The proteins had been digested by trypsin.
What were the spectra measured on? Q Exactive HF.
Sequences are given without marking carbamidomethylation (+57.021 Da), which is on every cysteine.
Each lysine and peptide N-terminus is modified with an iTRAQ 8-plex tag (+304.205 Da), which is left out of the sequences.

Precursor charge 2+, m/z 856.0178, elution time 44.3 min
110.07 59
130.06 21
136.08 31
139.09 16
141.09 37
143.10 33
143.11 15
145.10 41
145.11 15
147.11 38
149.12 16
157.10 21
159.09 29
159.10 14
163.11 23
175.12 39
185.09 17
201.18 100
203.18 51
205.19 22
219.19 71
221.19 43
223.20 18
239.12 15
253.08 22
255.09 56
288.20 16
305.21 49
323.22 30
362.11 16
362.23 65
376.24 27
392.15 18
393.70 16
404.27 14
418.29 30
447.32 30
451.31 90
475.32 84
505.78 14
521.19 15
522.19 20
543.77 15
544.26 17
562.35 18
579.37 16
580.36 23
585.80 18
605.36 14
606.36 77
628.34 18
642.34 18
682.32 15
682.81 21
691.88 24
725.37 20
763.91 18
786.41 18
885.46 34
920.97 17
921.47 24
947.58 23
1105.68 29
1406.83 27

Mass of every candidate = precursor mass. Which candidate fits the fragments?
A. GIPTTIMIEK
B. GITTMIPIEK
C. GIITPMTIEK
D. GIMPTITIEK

D
Ion types: b and y; matched: 4 for A, 4 for B, 4 for C and 6 for D.

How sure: 0.98
Peak assignments: y1 at 451.31; y2 at 580.36; y7 at 1105.68; b1 at 362.23; b2 at 475.32; b3 at 606.36; y2-H2O at 562.35; a2 at 447.32